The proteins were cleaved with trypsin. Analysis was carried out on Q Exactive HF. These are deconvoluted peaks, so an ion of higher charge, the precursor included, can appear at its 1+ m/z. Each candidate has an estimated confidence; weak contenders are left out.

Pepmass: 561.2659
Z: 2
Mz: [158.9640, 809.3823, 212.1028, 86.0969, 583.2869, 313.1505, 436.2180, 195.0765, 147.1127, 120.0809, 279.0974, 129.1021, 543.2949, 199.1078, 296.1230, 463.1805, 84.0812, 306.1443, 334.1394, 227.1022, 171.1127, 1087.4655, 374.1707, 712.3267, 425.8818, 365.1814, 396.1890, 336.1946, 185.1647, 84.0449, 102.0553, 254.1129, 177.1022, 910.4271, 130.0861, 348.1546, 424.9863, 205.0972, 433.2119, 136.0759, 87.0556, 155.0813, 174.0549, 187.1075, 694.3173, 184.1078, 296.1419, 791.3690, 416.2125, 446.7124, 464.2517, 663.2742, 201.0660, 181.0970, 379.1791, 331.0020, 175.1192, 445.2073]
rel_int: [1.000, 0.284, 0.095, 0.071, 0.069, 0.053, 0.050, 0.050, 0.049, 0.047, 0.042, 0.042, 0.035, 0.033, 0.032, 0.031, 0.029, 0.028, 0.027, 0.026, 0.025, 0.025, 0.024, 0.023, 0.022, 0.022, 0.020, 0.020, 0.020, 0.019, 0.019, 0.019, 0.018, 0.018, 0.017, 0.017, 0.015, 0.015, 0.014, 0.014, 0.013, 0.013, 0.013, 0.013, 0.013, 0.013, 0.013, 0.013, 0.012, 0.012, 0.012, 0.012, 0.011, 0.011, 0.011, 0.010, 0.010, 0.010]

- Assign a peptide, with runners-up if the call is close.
  1) NPTPEFAW[Dioxidation]K, probability 90%

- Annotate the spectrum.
  - y6, 809.3823
- b2, 212.1028
- y4, 583.2869
- b3, 313.1505
- y3, 436.2180
- b2-NH3, 195.0765
- y1, 147.1127
- imm. F, 120.0809
- y1-H2O, 129.1021
- b3-NH3, 296.1230
- imm. K-NH3, 84.0812
- int(PEF), 374.1707
- y5, 712.3267
- y2, 365.1814
- y6-H2O++, 396.1890
- imm. E-H2O, 84.0449
- imm. E, 102.0553
- y7, 910.4271
- y1-NH3, 130.0861
- y2-NH3, 348.1546
- a1, 87.0556
- y5-H2O, 694.3173
- a2, 184.1078
- y6-H2O, 791.3690
- y7-H2O++, 446.7124
- int(PEFAW[Dioxidation]), 663.2742
- int(PEFA), 445.2073